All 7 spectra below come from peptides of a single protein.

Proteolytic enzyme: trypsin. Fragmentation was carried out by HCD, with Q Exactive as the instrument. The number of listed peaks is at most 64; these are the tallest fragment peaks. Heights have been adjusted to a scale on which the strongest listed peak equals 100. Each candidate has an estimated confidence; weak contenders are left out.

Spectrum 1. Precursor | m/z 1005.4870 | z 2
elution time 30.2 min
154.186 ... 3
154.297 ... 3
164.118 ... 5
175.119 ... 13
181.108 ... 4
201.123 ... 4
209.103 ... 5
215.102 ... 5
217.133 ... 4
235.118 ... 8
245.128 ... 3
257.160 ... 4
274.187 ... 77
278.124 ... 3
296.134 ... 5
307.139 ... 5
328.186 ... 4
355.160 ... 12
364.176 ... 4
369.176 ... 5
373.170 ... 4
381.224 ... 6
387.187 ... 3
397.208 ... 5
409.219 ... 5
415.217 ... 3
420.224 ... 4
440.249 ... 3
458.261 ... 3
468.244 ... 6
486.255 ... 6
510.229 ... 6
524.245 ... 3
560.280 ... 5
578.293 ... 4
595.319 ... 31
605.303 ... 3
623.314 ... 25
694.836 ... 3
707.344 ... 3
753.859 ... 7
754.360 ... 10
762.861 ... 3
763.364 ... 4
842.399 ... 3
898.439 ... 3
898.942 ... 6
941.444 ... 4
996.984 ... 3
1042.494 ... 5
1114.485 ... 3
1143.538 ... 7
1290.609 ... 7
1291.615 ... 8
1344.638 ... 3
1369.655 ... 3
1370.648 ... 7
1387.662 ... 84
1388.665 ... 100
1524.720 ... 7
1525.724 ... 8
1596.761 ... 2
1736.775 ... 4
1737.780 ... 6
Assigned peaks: 175.119 y1, 181.108 int. AH-CO, 201.123 int. IS, 209.103 int. AH, 215.102 b2, 217.133 int. PF-CO, 235.118 int. HP, 245.128 int. PF, 257.160 y2-NH3, 274.187 y2, 278.124 int. SAH-H2O, 296.134 int. SAH, 328.186 b3, 387.187 int. DISA, 397.208 b4-H2O, 409.219 int. ISAH, 415.217 b4, 458.261 a5, 468.244 b5-H2O, 486.255 b5, 560.280 y5, 595.319 a6, 605.303 b6-H2O, 623.314 b6, 707.344 y6, 753.859 y13-H2O²⁺, 754.360 y13-H2O²⁺ isotope, 762.861 y13²⁺, 763.364 y13²⁺ isotope, 898.439 y16²⁺, 898.942 y16²⁺ isotope, 941.444 y8, 1042.494 y9, 1143.538 y10, 1290.609 y11, 1291.615 y11 isotope, 1369.655 y12-H2O, 1387.662 y12, 1388.665 y12 isotope, 1524.720 y13, 1525.724 y13 isotope, 1736.775 b16, 1737.780 b16 isotope
Best candidate: VDISAHPFTTSFFNGDVR (confidence 0.99)

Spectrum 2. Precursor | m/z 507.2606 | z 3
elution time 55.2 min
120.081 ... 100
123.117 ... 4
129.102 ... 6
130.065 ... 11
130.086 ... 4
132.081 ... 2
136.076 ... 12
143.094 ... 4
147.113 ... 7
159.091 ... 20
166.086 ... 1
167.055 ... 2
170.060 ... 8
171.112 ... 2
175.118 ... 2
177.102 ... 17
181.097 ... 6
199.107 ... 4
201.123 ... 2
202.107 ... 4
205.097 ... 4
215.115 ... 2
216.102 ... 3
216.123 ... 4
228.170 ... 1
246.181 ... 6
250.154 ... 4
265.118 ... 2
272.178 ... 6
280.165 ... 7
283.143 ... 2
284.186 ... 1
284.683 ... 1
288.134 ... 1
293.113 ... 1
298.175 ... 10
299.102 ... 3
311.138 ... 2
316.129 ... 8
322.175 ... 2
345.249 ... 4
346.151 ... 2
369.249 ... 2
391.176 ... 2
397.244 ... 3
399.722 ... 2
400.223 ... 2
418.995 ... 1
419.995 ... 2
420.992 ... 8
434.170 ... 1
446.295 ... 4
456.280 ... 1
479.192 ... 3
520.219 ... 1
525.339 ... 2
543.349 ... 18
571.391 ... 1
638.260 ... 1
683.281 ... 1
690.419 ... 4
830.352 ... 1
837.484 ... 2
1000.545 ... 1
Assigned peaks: 120.081 imm(F), 129.102 y1-H2O, 130.086 y1-NH3, 136.076 imm(Y), 147.113 y1, 159.091 imm(W), 171.112 int. PT-CO, 177.102 a2, 181.097 int. PT-H2O, 199.107 int. PT, 201.123 int. TV, 205.097 b2, 228.170 y2-H2O, 246.181 y2, 265.118 int. EY-CO, 272.178 y5²⁺, 280.165 int. PTV-H2O, 283.143 int. YF-CO, 288.134 int. WE-CO, 293.113 int. EY, 298.175 int. PTV, 311.138 int. YF, 316.129 int. WE, 345.249 y3, 391.176 b3, 397.244 int. PTVV, 446.295 y4, 479.192 int. WEY, 520.219 b4, 525.339 y5-H2O, 543.349 y5, 683.281 b5, 690.419 y6, 830.352 b6, 837.484 y7, 1000.545 y8
Best candidate: GFWEYFFPTVVK (confidence 0.99)

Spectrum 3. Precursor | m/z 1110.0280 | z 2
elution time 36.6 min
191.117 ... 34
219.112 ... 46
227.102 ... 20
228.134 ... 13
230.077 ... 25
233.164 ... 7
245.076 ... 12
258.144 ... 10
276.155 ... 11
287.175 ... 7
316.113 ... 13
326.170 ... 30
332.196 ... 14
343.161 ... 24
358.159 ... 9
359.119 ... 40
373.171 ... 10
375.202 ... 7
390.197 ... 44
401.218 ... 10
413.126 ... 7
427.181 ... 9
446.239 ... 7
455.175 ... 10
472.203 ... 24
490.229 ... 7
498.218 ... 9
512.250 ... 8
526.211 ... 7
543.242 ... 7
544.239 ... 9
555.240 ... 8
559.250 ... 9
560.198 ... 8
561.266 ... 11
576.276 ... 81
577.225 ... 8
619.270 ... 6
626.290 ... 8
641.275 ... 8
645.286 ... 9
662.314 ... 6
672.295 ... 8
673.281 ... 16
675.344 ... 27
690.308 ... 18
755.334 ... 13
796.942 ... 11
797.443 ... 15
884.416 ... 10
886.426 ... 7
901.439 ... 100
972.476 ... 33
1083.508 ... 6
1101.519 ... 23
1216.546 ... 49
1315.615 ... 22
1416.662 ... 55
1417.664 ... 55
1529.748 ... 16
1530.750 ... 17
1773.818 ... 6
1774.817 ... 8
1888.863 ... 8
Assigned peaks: 191.117 a2, 219.112 b2, 227.102 int. PE, 228.134 int. IN, 230.077 int. ND, 245.076 int. DE, 258.144 y2-H2O, 276.155 y2, 316.113 int. DEA, 326.170 int. PEV, 332.196 b3, 343.161 int. IND, 358.159 int. DEI, 359.119 int. NDE, 373.171 y3-NH3, 375.202 int. FIN, 390.197 y3, 427.181 int. EAPE, 446.239 b4, 472.203 int. INDE, 490.229 int. FIND, 512.250 int. PEVW, 544.239 b5-NH3, 559.250 y4-NH3, 561.266 b5, 576.276 y4, 626.290 int. PEVWN, 662.314 a6, 672.295 b6-H2O, 673.281 b6-NH3, 675.344 y5, 690.308 b6, 755.334 int. PEVWNE, 884.416 y7-NH3, 886.426 b8-H2O, 901.439 y7, 972.476 y8, 1083.508 y9-H2O, 1101.519 y9, 1216.546 y10, 1315.615 y11, 1416.662 y12, 1417.664 y12 isotope, 1529.748 y13, 1530.750 y13 isotope, 1773.818 y15, 1774.817 y15 isotope
Best candidate: AFINDEITVDEAPEVWNEK (confidence 0.99)

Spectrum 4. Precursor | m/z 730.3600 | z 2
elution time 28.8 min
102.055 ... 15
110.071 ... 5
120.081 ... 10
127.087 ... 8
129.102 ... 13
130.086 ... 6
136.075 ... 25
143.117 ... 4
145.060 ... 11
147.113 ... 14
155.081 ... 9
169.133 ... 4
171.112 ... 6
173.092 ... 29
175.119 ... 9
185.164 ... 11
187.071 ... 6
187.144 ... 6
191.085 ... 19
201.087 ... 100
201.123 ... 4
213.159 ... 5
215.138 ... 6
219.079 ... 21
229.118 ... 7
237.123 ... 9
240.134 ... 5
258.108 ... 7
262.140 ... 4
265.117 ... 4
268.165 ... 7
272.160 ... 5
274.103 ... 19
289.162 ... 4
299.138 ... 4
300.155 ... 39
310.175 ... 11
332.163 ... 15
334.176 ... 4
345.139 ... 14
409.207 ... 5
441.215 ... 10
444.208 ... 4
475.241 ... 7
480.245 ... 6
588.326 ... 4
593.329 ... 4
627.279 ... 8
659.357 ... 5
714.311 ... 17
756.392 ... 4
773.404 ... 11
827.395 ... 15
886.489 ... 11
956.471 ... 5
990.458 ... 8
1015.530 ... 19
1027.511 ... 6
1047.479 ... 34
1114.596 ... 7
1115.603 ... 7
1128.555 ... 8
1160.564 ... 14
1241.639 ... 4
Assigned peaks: 102.055 imm(E), 129.102 y1-H2O, 130.086 y1-NH3, 136.075 imm(Y), 143.117 int. LG-CO, 145.060 int. SG, 147.113 y1, 171.112 int. LG, 173.092 a2, 185.164 int. VL-CO, 187.071 int. GE, 201.087 b2, 201.123 int. LS, 213.159 int. VL, 229.118 int. EV, 272.160 a3, 274.103 int. SGE, 300.155 b3, 310.175 y2, 334.176 int. LGY, 441.215 y3, 627.279 y5, 714.311 y6, 827.395 y7, 990.458 y8, 1047.479 y9, 1160.564 y10
Best candidate: AEVLGYLSGEMYK (confidence 0.99)
Likely co-fragmented peptide: M(+15.99)ALTAAEYLAFDK (2+, m/z 730.36): 219.079 b2, 262.140 y2, 332.163 b3, 409.207 y3, 480.245 y4, 593.329 y5, 756.392 y6, 956.471 y8, 1027.511 y9, 1128.555 y10, 1241.639 y11

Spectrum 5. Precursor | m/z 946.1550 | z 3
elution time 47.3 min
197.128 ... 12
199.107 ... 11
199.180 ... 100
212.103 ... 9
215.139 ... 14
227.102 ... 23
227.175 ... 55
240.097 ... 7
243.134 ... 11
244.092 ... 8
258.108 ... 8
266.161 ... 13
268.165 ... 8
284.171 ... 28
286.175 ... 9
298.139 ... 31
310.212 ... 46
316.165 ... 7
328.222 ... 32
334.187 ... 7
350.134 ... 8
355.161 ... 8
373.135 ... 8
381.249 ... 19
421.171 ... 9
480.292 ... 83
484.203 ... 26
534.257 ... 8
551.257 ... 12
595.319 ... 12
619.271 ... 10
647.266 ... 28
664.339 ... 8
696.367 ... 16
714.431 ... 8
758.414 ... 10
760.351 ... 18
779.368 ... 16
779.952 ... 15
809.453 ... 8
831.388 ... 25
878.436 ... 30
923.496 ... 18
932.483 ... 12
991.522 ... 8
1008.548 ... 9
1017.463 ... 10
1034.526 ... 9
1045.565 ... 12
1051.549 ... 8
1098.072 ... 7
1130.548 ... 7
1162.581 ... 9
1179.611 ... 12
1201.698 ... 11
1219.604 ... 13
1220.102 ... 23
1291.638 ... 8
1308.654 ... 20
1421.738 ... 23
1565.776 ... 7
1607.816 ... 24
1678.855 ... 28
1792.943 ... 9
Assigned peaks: 197.128 int. PV, 199.107 int. PE-CO, 199.180 a2, 215.139 int. IT, 227.102 int. PE, 227.175 b2, 240.097 int. EQ-H2O, 243.134 int. LE, 258.108 int. EQ, 266.161 y2-H2O, 268.165 int. ITA-H2O, 284.171 y2, 286.175 int. ITA, 298.139 int. APE, 310.212 b3-H2O, 328.222 b3, 334.187 int. PVH, 350.134 int. GEY, 355.161 int. PEAG, 381.249 b4-H2O, 421.171 int. AGEY, 480.292 y4, 484.203 int. PEAGE, 595.319 y5, 647.266 int. PEAGEY, 696.367 y6, 809.453 y7, 923.496 y8, 1034.526 y9-NH3, 1051.549 y9, 1162.581 y10-NH3, 1179.611 y10, 1219.604 y21²⁺, 1220.102 y21²⁺ isotope, 1291.638 y11-NH3, 1308.654 y11, 1421.738 y12, 1607.816 y13, 1678.855 y14
Best candidate: LITAPEAGEYIAWLEQQNLTDPVHK (confidence 0.99)

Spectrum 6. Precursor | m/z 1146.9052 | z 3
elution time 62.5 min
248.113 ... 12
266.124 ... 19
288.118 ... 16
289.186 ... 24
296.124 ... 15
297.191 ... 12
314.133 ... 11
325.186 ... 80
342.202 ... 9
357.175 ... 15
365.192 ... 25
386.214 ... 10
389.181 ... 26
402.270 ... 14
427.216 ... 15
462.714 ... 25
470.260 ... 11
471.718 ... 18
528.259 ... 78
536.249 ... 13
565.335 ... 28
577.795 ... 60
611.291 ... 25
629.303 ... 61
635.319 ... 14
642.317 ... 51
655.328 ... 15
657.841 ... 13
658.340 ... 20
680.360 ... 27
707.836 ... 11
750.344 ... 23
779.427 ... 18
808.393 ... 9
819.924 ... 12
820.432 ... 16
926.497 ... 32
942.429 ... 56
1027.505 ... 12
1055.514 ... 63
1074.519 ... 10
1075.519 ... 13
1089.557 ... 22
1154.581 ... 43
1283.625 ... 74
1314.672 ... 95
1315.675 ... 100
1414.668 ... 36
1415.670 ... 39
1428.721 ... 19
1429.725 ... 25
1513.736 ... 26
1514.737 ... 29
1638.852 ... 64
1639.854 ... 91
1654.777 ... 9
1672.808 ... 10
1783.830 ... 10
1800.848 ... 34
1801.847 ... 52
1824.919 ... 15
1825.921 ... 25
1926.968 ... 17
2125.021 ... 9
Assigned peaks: 248.113 b3-H2O, 266.124 b3, 288.118 int. TGE, 289.186 y3, 296.124 int. PSE-H2O, 314.133 int. PSE, 325.186 int. PLN, 342.202 int. ELV, 365.192 b4, 389.181 int. PQY, 402.270 y4, 427.216 int. PSEL, 462.714 b9-H2O²⁺, 471.718 b9²⁺, 528.259 b5, 536.249 int. PQYF, 565.335 y5, 577.795 b11²⁺, 611.291 b6-H2O, 629.303 b6, 635.319 int. PQYFV, 642.317 b12²⁺, 655.328 int. PSELVE, 657.841 y11²⁺, 658.340 y11²⁺ isotope, 680.360 y6, 707.836 b13²⁺, 750.344 int. PQYFVD, 779.427 y7, 819.924 y14²⁺, 820.432 y14²⁺ isotope, 926.497 y8, 942.429 b9, 1055.514 b10, 1089.557 y9, 1154.581 b11, 1283.625 b12, 1314.672 y11, 1315.675 y11 isotope, 1414.668 b13, 1415.670 b13 isotope, 1428.721 y12, 1429.725 y12 isotope, 1513.736 b14, 1514.737 b14 isotope, 1638.852 y14, 1639.854 y14 isotope, 1800.848 b17, 1801.847 b17 isotope, 1824.919 y16, 1825.921 y16 isotope, 2125.021 b20
Best candidate: HGAVYTPSELVEMVTGEPLNPQYFVDYLAAK (confidence 0.99)

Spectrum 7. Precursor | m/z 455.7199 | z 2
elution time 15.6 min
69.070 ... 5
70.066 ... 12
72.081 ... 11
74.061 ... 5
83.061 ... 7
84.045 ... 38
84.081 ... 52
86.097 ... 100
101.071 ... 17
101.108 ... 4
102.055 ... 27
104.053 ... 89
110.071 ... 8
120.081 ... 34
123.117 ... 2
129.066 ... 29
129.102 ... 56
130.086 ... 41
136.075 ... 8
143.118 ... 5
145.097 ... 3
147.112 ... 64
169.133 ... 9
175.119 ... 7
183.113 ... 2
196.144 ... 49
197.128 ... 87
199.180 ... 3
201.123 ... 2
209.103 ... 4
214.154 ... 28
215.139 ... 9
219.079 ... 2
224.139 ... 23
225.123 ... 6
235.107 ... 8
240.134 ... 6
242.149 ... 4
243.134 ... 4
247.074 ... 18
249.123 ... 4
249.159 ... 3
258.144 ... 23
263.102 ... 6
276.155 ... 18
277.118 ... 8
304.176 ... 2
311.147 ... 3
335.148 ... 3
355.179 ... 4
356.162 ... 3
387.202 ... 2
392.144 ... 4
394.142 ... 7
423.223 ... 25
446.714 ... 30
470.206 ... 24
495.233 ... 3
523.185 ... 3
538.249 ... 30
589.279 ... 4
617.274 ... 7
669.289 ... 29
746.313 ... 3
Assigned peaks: 84.045 imm(E-H2O), 84.081 imm(K-NH3), 86.097 imm(L/I), 101.071 a1, 101.108 imm(K), 102.055 imm(E), 104.053 imm(M), 120.081 imm(F), 129.102 y1-H2O, 130.086 y1-NH3, 147.112 y1, 214.154 a2, 219.079 int. MD-CO, 224.139 b2-H2O, 225.123 b2-NH3, 235.107 int. DF-CO, 242.149 b2, 247.074 int. MD, 249.123 int. FE-CO, 258.144 y2-H2O, 263.102 int. DF, 276.155 y2, 277.118 int. FE, 335.148 y5²⁺, 355.179 b3-H2O, 356.162 b3-NH3, 392.144 int. DFE, 394.142 int. MDF, 423.223 y3, 446.714 precursor-H2O²⁺, 470.206 b4-H2O, 523.185 int. MDFE, 538.249 y4, 617.274 b5-H2O, 669.289 y5, 746.313 b6-H2O
Best candidate: QIMDFEK (confidence 0.99)

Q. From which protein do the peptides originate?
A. Metal-dependent carboxypeptidase (ctaQ, B5Y9R3, Coprothermobacter proteolyticus).

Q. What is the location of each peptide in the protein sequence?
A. AEVLGYLSGEMYK (38-50), LITAPEAGEYIAWLEQQNLTDPVHK (51-75), QIMDFEK (128-134), VDISAHPFTTSFFNGDVR (222-239), GFWEYFFPTVVK (303-314), AFINDEITVDEAPEVWNEK (361-379), HGAVYTPSELVEMVTGEPLNPQYFVDYLAAK (455-485).

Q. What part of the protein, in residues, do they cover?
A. The protein has 493 residues and they cover 125 of them (25%).